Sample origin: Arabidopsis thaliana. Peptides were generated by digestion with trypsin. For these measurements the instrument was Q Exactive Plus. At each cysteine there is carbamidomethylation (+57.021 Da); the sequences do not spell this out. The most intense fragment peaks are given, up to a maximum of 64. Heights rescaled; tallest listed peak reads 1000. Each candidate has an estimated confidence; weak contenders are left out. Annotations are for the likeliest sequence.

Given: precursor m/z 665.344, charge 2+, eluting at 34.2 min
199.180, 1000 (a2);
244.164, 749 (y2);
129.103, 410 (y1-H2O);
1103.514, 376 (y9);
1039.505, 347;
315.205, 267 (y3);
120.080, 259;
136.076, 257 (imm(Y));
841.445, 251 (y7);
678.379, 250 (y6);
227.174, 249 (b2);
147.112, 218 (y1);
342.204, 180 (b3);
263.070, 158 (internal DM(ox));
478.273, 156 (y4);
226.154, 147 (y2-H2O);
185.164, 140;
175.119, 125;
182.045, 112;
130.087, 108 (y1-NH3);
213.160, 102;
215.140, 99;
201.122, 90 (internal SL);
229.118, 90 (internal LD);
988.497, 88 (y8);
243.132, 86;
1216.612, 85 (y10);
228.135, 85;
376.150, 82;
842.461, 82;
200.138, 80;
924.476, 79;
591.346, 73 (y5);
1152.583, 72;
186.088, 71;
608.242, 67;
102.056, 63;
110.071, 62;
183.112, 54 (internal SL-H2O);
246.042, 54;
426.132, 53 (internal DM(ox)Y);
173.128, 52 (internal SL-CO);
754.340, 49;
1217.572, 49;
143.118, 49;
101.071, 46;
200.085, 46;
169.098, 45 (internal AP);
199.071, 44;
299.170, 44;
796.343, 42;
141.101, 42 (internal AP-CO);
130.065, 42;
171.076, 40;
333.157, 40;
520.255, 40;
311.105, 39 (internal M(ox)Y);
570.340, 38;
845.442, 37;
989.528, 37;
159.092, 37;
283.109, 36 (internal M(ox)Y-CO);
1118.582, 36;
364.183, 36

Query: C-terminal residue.
Residue: lysine (K).

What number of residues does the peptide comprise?
11 residues in total.

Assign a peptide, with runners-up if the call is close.
1. ILDM(ox)YSLYAPK	99%